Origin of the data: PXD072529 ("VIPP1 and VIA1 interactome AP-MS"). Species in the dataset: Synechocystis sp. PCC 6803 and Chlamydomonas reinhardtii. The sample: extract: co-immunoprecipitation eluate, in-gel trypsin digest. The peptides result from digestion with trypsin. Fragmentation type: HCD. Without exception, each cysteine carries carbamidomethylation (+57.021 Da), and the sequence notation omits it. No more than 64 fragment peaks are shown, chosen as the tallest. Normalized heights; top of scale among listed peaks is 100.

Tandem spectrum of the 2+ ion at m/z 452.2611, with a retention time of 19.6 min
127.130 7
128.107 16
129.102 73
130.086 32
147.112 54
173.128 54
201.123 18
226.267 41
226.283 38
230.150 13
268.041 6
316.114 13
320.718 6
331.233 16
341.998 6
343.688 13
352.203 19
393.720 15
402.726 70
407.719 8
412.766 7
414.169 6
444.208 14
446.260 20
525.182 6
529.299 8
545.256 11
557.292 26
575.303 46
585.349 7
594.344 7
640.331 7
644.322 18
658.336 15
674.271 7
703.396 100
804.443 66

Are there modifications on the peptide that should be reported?
None to report.

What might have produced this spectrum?
#1 VTKEDAIK 99%

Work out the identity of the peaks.
147.112: y1
331.233: y3
446.260: y4
575.303: y5
703.396: y6
352.203: y6^2
804.443: y7
402.726: y7^2
201.123: b2
644.322: b6
129.102: y1-H2O
130.086: y1-NH3
557.292: y5-H2O
343.688: y6-NH3^2
393.720: y7-H2O^2
173.128: a2
230.150: internal TK
316.114: internal EDA
444.208: internal KEDA

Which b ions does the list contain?
b2 and b6.

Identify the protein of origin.
Large ribosomal subunit protein uL5 (RPL11, P50881, Chlamydomonas reinhardtii), residues 146 to 153 (shared; other genes: 1).

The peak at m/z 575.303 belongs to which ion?
Ion y5 is the peak at m/z 575.303: the last 5 residues (EDAIK), charge 1+.

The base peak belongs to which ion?
At m/z 703.396 the ion is y6, which denotes the last 6 residues (KEDAIK), charge 1+.